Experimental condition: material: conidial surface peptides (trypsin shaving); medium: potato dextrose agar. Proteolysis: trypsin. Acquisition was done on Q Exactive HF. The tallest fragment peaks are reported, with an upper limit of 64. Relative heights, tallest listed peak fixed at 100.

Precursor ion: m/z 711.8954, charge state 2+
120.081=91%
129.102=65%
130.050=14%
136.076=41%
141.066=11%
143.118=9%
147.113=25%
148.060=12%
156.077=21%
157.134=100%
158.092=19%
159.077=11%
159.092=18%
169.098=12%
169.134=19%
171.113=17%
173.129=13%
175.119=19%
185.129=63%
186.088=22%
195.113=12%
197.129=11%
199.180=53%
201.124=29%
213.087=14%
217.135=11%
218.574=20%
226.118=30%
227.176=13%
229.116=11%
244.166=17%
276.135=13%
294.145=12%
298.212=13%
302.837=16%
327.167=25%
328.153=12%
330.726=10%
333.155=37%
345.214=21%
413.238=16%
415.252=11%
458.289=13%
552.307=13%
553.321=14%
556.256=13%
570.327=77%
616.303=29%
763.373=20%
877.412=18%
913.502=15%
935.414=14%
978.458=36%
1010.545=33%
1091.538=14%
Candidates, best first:
- ALLDPTEIPQTPK (0.99)
Mods: none | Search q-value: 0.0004 | Order not shown by the fragments: A1-L2, T6-I8, P9-Q10
What each peak is: 129.10: y1-18, 147.11: y1, 157.13: a2, 185.13: b2, 244.17: y2, 298.21: b3, 327.17: PQT internal, 328.15: PTE internal, 345.21: y3, 413.24: b4, 552.31: y5-18, 570.33: y5, 913.50: y8, 1010.55: y9
Further peaks fit a co-eluting peptide: NAFITNFPSEQR, charge 2, m/z 712.35; its peaks: 175.12: y1, 186.09: b2, 333.16: b3, 616.30: y5, 763.37: y6, 877.41: y7, 978.46: y8